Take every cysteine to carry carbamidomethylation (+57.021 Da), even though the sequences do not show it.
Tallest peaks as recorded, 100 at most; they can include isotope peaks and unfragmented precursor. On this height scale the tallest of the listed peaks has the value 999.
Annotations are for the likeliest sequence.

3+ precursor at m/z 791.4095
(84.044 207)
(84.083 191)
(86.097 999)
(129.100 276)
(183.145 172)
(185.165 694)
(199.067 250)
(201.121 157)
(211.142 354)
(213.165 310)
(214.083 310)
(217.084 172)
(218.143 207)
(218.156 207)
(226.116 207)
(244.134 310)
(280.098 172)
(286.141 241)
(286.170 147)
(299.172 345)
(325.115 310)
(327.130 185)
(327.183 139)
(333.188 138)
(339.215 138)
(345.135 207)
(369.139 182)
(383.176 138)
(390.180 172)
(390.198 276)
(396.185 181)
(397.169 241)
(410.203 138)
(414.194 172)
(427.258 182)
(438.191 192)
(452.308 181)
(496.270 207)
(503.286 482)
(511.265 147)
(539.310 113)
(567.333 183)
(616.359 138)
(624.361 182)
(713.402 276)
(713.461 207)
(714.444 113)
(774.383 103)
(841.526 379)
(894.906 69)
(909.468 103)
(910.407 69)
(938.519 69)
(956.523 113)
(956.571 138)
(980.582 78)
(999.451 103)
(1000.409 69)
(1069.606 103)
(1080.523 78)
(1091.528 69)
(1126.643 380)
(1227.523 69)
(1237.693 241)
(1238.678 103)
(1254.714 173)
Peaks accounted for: y4 390.198 | y5 +L 503.286 | y6 +I 616.359 | y8 +KP 841.526 | y9 +D 956.523 | y10 +L 1069.606 | y11 +G 1126.643 | y12 +Q 1254.714 | y21²⁺ 1080.523 | y1-H2O 129.100 | y2-NH3 201.121 | y9-H2O 938.519 | y12-NH3 1237.693 | a2 185.165 | internal GLD 286.141 | internal IQG 299.172 | internal QGLD 414.194 | imm E-H2O 84.044 | imm L/I 86.097
Interpretation: VIGCSEQSGSIQGLDKPILGDAK, 90%
Mods: only the fixed ones; Formula: C100H170N28O36S; Error: +0.6 ppm; Share of listed intensity explained: 40%; Protein: Inosose dehydratase (iolE, A6THJ4); Protein positions: 103-125; Protein's organism: Klebsiella pneumoniae; Neutral mass: 2371.207 Da

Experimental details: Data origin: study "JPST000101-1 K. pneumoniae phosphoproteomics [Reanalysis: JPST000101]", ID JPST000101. Sample organism: Klebsiella pneumoniae. The proteins had been digested by trypsin. Tandem mass spectra were obtained on TripleTOF 5600.